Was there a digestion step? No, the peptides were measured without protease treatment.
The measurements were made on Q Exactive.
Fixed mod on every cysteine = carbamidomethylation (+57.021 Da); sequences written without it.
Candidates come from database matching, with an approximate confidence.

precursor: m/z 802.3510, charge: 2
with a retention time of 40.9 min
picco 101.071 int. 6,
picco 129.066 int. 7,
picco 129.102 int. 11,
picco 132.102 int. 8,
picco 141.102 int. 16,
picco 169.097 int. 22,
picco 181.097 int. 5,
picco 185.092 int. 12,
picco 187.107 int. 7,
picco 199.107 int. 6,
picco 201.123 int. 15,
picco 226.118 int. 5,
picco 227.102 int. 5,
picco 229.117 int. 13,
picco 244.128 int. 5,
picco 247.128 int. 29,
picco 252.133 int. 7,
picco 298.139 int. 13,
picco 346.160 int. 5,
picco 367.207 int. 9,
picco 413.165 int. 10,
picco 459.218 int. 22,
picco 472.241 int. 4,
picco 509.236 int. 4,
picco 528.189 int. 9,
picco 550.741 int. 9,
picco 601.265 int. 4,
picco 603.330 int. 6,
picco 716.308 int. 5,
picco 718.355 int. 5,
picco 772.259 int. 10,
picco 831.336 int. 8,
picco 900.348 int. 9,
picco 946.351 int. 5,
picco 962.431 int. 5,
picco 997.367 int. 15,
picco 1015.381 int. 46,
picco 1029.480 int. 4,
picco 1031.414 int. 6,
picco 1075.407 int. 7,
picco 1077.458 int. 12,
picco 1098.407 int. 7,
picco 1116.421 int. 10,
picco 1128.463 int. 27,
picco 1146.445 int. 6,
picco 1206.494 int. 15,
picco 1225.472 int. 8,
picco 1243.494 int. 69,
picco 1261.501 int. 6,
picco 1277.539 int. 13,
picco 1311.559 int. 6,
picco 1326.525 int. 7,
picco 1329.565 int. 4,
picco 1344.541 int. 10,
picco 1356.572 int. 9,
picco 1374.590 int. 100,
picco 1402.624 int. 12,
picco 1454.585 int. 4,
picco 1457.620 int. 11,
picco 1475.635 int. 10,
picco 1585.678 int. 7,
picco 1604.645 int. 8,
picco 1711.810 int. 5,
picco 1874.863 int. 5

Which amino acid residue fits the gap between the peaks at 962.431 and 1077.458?
The observed gap, 115.027, agrees with the residue mass of aspartate (D), 115.027.

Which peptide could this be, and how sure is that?
GATPAEDDEDKDIDL
Certainty: confident

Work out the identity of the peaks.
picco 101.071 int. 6 a2,
picco 129.066 int. 7 b2,
picco 129.102 int. 11 ?,
picco 132.102 int. 8 y1,
picco 141.102 int. 16 ?,
picco 169.097 int. 22 ?,
picco 181.097 int. 5 ?,
picco 185.092 int. 12 ?,
picco 187.107 int. 7 ?,
picco 199.107 int. 6 ?,
picco 201.123 int. 15 ?,
picco 226.118 int. 5 ?,
picco 227.102 int. 5 ?,
picco 229.117 int. 13 y2-H2O,
picco 244.128 int. 5 ?,
picco 247.128 int. 29 y2,
picco 252.133 int. 7 ?,
picco 298.139 int. 13 PAE internal,
picco 346.160 int. 5 ?,
picco 367.207 int. 9 ?,
picco 413.165 int. 10 PAED internal,
picco 459.218 int. 22 ?,
picco 472.241 int. 4 DKDI internal,
picco 509.236 int. 4 b6-H2O,
picco 528.189 int. 9 PAEDD internal,
picco 550.741 int. 9 ?,
picco 601.265 int. 4 ?,
picco 603.330 int. 6 y5,
picco 716.308 int. 5 ?,
picco 718.355 int. 5 y6,
picco 772.259 int. 10 ?,
picco 831.336 int. 8 ?,
picco 900.348 int. 9 ?,
picco 946.351 int. 5 ?,
picco 962.431 int. 5 y8,
picco 997.367 int. 15 ?,
picco 1015.381 int. 46 ?,
picco 1029.480 int. 4 ?,
picco 1031.414 int. 6 ?,
picco 1075.407 int. 7 ?,
picco 1077.458 int. 12 y9,
picco 1098.407 int. 7 ?,
picco 1116.421 int. 10 ?,
picco 1128.463 int. 27 ?,
picco 1146.445 int. 6 ?,
picco 1206.494 int. 15 y10,
picco 1225.472 int. 8 ?,
picco 1243.494 int. 69 ?,
picco 1261.501 int. 6 ?,
picco 1277.539 int. 13 y11,
picco 1311.559 int. 6 ?,
picco 1326.525 int. 7 ?,
picco 1329.565 int. 4 ?,
picco 1344.541 int. 10 ?,
picco 1356.572 int. 9 y12-H2O,
picco 1374.590 int. 100 y12,
picco 1402.624 int. 12 ?,
picco 1454.585 int. 4 b14-H2O,
picco 1457.620 int. 11 y13-H2O,
picco 1475.635 int. 10 y13,
picco 1585.678 int. 7 ?,
picco 1604.645 int. 8 ?,
picco 1711.810 int. 5 ?,
picco 1874.863 int. 5 ?

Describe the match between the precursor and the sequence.
The deviation from the calculated m/z of 802.3521 is -1.4 ppm.

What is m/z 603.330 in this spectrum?
m/z 603.330 is assigned as y5, that is, the last 5 residues (KDIDL), charge 1+.

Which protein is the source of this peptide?
Elongation factor 1-delta (Eef1d, P57776), residues 145 to 159.

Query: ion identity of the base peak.
m/z: 1374.590 | Ion: y12 | Description: the last 12 residues (PAEDDEDKDIDL), charge 1+